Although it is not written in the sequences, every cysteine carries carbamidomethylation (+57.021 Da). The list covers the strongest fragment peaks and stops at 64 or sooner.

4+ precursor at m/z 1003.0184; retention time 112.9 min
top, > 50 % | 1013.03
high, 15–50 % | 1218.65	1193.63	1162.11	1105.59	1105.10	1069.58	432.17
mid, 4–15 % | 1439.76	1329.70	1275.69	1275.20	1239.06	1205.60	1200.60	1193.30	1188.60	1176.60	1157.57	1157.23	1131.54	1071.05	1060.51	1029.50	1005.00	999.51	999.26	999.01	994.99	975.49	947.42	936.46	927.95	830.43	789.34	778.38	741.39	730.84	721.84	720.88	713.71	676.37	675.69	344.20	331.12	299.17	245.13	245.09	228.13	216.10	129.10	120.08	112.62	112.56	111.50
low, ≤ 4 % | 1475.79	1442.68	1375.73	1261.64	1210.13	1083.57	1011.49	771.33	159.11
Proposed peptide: TNDTPM(ox)IGTLAGANSLLNALPEEVIQHTFNLKSQQAR
Assignment confidence: 0.90
Mods: oxidation on M6
Molecular formula: C172H282N50O58S
Calculated mass: 4008.0375 Da
Mass error: +1.7 ppm
Matched intensity: 59%
Cleavages seen: 15 of 36
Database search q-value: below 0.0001
Stretches of unproven order: T1-N2, P5-I7, G8-T9, G12-A13, N14-S15, P21-Q26, H27-R37
Annotated peaks:
- y17(2+), 1013.03
- y20(2+), 1162.11
- y21(2+), 1218.65
- y18(2+), 1069.58
- b4, 432.17
- y19(2+), 1105.10
- y33(3+) isotope, 1193.63
- internal LNA, 299.17
- y17(3+), 675.69
- b7, 789.34
- b3, 331.12
- b2, 216.10
- y12-NH3(2+), 720.88
- b11, 1131.54
- y33(3+), 1193.30
- b10, 1060.51
- b9, 947.42
- y26(2+), 1439.76
- y22(2+), 1275.20
- internal LN, 228.13
- F immonium, 120.08
- y11, 1329.70
- internal PM(ox), 245.09
- y21-NH3(2+), 1210.13
- b7-H2O, 771.33
- y24(2+), 1375.73

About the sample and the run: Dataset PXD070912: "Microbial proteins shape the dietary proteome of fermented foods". Sample details: material: tempeh; extract: SDS lysate, S-Trap tryptic peptides. Protease used: trypsin. Instrument: Orbitrap Exploris 480 (fragmentation by HCD).